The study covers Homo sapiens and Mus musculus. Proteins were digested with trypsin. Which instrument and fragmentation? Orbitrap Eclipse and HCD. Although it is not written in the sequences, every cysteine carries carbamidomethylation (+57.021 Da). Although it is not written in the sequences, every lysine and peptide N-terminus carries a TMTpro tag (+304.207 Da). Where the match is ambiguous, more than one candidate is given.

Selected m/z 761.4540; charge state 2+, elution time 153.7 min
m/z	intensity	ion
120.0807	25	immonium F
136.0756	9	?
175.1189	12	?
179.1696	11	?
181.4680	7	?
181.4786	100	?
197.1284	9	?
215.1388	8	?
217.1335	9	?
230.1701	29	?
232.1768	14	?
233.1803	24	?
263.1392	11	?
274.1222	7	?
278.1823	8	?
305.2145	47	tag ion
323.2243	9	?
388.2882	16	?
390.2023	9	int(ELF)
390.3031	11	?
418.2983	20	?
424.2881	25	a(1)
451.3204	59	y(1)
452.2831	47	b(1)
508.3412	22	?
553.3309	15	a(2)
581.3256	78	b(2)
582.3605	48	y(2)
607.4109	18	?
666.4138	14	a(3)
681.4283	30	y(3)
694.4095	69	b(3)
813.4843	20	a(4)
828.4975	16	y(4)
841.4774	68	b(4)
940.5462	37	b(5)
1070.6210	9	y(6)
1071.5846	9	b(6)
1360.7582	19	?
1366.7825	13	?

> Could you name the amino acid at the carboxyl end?
That is lysine (K).

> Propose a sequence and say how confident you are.
FELFVMK 0.99

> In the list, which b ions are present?
b1, b2, b3, b4, b5 and b6.

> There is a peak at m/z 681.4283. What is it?
Ion y(3) is the peak at m/z 681.4283: the last 3 residues (VMK), charge 1+.